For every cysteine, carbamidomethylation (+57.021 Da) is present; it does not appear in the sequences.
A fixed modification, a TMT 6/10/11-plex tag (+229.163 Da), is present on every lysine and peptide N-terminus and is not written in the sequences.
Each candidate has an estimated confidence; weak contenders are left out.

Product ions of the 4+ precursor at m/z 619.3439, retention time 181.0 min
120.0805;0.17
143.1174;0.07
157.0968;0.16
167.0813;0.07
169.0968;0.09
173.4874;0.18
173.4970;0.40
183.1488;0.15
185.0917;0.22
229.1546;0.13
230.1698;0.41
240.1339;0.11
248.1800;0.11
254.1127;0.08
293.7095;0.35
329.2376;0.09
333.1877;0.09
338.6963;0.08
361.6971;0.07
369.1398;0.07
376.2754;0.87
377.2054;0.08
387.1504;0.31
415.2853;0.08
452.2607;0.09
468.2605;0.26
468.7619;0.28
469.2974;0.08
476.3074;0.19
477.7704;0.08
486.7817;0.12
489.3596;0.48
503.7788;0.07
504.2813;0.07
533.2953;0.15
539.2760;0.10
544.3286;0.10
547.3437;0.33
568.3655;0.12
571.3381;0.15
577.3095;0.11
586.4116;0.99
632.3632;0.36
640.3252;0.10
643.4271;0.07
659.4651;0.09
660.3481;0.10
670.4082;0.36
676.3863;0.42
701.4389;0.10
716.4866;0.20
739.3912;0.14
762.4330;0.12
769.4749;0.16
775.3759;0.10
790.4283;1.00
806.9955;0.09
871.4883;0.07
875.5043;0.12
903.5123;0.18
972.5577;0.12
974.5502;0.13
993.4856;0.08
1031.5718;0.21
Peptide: VFAENLAGLSSPSPSSDPIK
Estimated confidence: confident
Next best: -
Chemical formula: C105[13C]8H182N24[15N]2O35
Calculated monoisotopic mass: 2473.3470 Da
Precursor error: -0.2 ppm
Explained intensity: 57%
Backbone bonds with an ion: 14 of 19
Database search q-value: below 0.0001
Peak assignments:
120.0805;0.17 (imm F)
143.1174;0.07 (none)
157.0968;0.16 (int(SP-CO))
167.0813;0.07 (int(SP-H2O))
169.0968;0.09 (none)
173.4874;0.18 (none)
173.4970;0.40 (none)
183.1488;0.15 (none)
185.0917;0.22 (int(SP))
229.1546;0.13 (none)
230.1698;0.41 (whole tag)
240.1339;0.11 (none)
248.1800;0.11 (none)
254.1127;0.08 (none)
293.7095;0.35 (y3 2+)
329.2376;0.09 (b1)
333.1877;0.09 (none)
338.6963;0.08 (none)
361.6971;0.07 (none)
369.1398;0.07 (none)
376.2754;0.87 (y1)
377.2054;0.08 (none)
387.1504;0.31 (int(PSSD))
415.2853;0.08 (none)
452.2607;0.09 (none)
468.2605;0.26 (none)
468.7619;0.28 (none)
469.2974;0.08 (none)
476.3074;0.19 (b2)
477.7704;0.08 (none)
486.7817;0.12 (y7 2+)
489.3596;0.48 (y2)
503.7788;0.07 (none)
504.2813;0.07 (none)
533.2953;0.15 (none)
539.2760;0.10 (none)
544.3286;0.10 (none)
547.3437;0.33 (b3)
568.3655;0.12 (none)
571.3381;0.15 (none)
577.3095;0.11 (none)
586.4116;0.99 (y3)
632.3632;0.36 (none)
640.3252;0.10 (none)
643.4271;0.07 (none)
659.4651;0.09 (none)
660.3481;0.10 (none)
670.4082;0.36 (none)
676.3863;0.42 (b4)
701.4389;0.10 (y4)
716.4866;0.20 (none)
739.3912;0.14 (none)
762.4330;0.12 (a5)
769.4749;0.16 (none)
775.3759;0.10 (none)
790.4283;1.00 (b5)
806.9955;0.09 (none)
871.4883;0.07 (none)
875.5043;0.12 (y6)
903.5123;0.18 (b6)
972.5577;0.12 (y7)
974.5502;0.13 (b7)
993.4856;0.08 (none)
1031.5718;0.21 (b8)

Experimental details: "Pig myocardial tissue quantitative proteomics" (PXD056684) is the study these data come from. Organism of origin: Sus scrofa domesticus. The proteins had been digested by trypsin. Measured on Orbitrap Fusion (HCD).